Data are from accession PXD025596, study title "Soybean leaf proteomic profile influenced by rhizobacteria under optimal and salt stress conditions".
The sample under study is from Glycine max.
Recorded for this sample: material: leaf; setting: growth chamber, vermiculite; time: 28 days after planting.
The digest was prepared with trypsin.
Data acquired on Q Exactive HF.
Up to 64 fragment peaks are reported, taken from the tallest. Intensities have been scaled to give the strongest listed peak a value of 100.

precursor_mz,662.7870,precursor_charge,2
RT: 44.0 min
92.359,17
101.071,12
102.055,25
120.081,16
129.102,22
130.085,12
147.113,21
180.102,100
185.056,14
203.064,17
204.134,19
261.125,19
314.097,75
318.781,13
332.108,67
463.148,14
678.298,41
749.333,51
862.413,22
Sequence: DSEMLASGSQDGK
Confidence: 0.99
Other possibilities: none in contention
Modifications: none | Error: -1.4 ppm | Matched intensity: 71% | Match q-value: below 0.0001 | Precursor neutral mass: 1323.559 Da | Residues the ladder does not order: D1-S2, S7-D11
Ion assignments:
92.359,17 = unassigned
101.071,12 = Q immonium
102.055,25 = E immonium
120.081,16 = unassigned
129.102,22 = y1-H2O
130.085,12 = y1-NH3
147.113,21 = y1
180.102,100 = unassigned
185.056,14 = b2-H2O
203.064,17 = b2
204.134,19 = y2
261.125,19 = unassigned
314.097,75 = b3-H2O
318.781,13 = unassigned
332.108,67 = b3
463.148,14 = b4
678.298,41 = y7
749.333,51 = y8
862.413,22 = y9